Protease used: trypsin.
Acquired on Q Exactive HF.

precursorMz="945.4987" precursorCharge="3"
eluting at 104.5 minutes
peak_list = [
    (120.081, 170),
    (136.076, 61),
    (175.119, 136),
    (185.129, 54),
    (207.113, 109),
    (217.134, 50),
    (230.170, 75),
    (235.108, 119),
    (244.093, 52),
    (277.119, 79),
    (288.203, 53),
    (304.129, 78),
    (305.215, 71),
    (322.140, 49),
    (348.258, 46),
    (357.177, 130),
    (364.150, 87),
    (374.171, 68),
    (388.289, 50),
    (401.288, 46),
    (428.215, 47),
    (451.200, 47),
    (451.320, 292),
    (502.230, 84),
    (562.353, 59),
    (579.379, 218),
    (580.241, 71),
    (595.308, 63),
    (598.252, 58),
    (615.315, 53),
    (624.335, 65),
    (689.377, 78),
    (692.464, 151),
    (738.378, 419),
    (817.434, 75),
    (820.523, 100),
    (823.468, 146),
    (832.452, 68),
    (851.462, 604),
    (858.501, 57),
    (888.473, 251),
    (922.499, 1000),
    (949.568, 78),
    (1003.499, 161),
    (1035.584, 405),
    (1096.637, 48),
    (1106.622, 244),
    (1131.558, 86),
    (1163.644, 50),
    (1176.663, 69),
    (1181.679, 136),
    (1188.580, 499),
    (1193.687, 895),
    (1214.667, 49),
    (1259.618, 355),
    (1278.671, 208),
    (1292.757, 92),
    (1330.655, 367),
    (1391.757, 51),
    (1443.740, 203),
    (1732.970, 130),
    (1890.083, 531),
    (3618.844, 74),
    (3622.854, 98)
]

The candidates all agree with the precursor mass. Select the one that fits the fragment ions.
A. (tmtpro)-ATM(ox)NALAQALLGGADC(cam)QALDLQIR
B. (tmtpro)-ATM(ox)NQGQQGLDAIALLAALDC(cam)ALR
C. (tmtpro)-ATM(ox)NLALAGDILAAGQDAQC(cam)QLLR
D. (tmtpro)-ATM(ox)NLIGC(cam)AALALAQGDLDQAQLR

Best fit: C
Ion matches (b and y): 5 for A, 4 for B, 21 for C and 5 for D.

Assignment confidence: 99%
Fragment ions: y1 at 175.12, y2 at 288.20, y3 at 401.29, y5 at 689.38, y6 at 817.43, y7 at 888.47, y8 at 1003.50, y9 at 1131.56, y10 at 1188.58, y11 at 1259.62, y12 at 1330.66, y13 at 1443.74, b3 at 624.34, b4 at 738.38, b5 at 851.46, b6 at 922.50, b7 at 1035.58, b8 at 1106.62, b9 at 1163.64, b10 at 1278.67, b11 at 1391.76, b6-CH4SO at 858.50, b10-CH4SO at 1214.67, a1 at 348.26, a5 at 823.47, int LA at 185.13, int QD at 244.09, int LAGD at 357.18, tag ion at 305.22